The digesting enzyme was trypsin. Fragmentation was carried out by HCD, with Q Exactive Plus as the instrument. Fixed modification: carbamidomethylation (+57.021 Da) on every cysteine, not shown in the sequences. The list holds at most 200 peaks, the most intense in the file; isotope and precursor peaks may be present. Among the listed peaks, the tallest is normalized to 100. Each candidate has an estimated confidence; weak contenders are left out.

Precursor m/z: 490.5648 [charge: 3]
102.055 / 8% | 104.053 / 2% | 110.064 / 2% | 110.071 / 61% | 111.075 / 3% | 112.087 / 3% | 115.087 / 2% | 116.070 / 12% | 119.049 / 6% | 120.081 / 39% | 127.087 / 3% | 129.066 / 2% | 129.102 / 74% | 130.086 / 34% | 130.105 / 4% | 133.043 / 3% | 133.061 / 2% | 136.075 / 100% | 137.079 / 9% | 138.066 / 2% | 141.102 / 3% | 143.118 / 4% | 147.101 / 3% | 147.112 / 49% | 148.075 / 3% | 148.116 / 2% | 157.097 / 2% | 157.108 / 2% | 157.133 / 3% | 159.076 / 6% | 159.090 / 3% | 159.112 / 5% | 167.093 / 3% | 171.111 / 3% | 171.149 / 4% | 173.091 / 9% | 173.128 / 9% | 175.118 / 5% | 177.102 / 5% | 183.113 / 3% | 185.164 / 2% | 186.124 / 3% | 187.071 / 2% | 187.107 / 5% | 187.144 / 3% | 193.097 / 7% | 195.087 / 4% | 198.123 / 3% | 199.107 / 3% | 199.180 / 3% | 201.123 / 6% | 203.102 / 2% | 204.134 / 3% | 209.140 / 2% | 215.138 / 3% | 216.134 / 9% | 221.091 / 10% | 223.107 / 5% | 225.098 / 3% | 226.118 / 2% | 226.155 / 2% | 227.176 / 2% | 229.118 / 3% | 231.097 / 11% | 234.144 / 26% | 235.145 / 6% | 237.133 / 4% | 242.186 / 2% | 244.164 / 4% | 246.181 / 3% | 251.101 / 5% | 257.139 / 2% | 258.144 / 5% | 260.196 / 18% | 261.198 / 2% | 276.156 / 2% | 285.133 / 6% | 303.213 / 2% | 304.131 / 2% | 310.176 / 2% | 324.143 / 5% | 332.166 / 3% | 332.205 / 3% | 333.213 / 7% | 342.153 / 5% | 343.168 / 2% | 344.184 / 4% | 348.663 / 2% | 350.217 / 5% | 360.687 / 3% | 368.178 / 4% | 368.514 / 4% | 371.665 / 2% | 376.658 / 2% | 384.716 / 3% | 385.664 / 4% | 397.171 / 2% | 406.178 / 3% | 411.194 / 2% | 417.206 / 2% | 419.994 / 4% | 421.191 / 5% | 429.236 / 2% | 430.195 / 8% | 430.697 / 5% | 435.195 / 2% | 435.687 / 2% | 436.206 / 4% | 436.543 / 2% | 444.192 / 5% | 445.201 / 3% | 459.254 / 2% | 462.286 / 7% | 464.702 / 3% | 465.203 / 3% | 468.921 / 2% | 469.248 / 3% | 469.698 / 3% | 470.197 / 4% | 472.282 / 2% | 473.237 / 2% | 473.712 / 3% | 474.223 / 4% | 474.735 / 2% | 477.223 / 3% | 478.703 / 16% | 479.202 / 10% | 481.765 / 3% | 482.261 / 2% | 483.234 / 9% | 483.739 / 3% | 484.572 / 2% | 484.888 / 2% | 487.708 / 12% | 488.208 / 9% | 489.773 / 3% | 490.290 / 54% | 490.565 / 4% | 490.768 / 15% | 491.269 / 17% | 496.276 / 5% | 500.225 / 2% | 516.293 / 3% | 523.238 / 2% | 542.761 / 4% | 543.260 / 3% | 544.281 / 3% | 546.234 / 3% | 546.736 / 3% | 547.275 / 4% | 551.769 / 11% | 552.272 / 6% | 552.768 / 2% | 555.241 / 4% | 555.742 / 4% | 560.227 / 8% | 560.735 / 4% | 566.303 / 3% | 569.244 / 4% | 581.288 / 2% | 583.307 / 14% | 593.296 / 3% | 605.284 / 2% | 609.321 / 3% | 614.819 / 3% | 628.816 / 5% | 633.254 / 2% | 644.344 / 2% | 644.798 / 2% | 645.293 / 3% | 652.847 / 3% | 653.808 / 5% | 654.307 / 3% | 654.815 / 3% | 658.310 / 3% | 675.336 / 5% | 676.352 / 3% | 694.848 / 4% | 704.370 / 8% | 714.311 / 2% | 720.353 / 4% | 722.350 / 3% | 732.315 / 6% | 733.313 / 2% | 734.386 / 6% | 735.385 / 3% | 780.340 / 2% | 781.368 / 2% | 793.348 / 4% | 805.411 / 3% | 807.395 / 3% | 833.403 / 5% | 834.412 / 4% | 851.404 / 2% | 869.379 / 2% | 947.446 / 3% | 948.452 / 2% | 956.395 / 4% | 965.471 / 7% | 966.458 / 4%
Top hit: YGFHGTSHSYVSK, probability 0.99
Modifications: none
Elemental formula: C67H92N18O20
Precursor error: -0.7 ppm
Share of listed intensity explained: 54%
Bonds covered: 11 of 12
Stretches of unproven order: G5-T6
Fragment assignments:
110.07: Imm-H
111.08: Imm-H isotope
120.08: Imm-F
129.10: y1-H2O
130.09: y1-NH3
130.11: y1-H2O isotope
136.08: Imm-Y
137.08: Imm-Y isotope
147.11: y1
148.12: y1 isotope
159.08: int GT
159.11: int VS-CO
167.09: int HG-CO
187.11: int VS
193.10: a2
195.09: int HG
216.13: y2-H2O
221.09: b2
223.11: int SY-CO
225.10: int SH
234.14: y2
235.15: y2 isotope
251.10: int SY
257.14: int FH-CO
285.13: int FH
333.21: y3
342.15: int GFH
360.69: y6^2+
368.18: y10^3+
368.51: y10^3+ isotope
417.21: y11^3+
436.21: y12^3+
436.54: y12^3+ isotope
444.19: b8^2+
478.70: b9-H2O^2+
479.20: b9-H2O^2+ isotope
483.23: y9^2+
483.74: y9^2+ isotope
484.89: parent-NH3^3+
487.71: b9^2+
488.21: b9^2+ isotope
490.57: parent^3+
496.28: y4
542.76: y10-H2O^2+
543.26: y10-H2O^2+ isotope
551.77: y10^2+
552.27: y10^2+ isotope
569.24: b10^2+
583.31: y5
645.29: y12-NH3^2+
653.81: y12^2+
654.31: y12^2+ isotope
732.32: b7-H2O
733.31: b7-H2O isotope
807.40: y7
956.40: b9-H2O
965.47: y9